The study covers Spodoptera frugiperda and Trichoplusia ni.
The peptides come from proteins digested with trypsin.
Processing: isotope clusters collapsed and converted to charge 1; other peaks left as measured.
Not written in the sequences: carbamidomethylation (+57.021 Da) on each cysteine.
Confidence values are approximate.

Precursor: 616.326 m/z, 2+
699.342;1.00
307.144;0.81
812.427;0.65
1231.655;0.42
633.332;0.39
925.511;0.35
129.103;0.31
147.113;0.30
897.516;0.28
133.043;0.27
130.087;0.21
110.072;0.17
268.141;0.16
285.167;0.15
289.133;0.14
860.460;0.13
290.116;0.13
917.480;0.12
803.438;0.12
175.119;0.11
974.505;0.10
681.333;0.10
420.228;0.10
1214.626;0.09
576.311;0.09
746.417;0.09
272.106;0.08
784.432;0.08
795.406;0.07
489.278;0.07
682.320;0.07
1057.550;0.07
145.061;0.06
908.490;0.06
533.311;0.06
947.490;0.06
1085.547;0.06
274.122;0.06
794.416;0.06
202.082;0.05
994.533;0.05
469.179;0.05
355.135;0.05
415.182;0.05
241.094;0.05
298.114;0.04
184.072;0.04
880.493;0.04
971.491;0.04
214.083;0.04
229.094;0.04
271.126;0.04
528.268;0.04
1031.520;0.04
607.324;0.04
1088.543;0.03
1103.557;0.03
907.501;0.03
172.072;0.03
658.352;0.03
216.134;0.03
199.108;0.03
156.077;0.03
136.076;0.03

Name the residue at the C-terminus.
That is lysine (K).

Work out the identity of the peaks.
y1+ 147.113, y2+ 307.144, y3+ 420.228, y4+ 533.311, y8+ 947.490, b2+ 285.167, b6+ 699.342, b7+ 812.427, b8+ 925.511, b9+ 1085.547, y1-H2O+ 129.103, y1-NH3+ 130.087, y2-H2O+ 289.133, y2-NH3+ 290.116, b2-NH3+ 268.141, b6-H2O+ 681.333, b6-NH3+ 682.320, b7-H2O+ 794.416, b7-NH3+ 795.406, b8-H2O+ 907.501, b8-NH3+ 908.490, a7+ 784.432, a8+ 897.516, a9+ 1057.550, parent-H2O++ 607.324, parent+ 1231.655, int PT 199.108, int IC 274.122, int PTTD 415.182, int PTTDI 528.268, imm(C(cam)) 133.043

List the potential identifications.
QRPTTDIICK, secure, 99%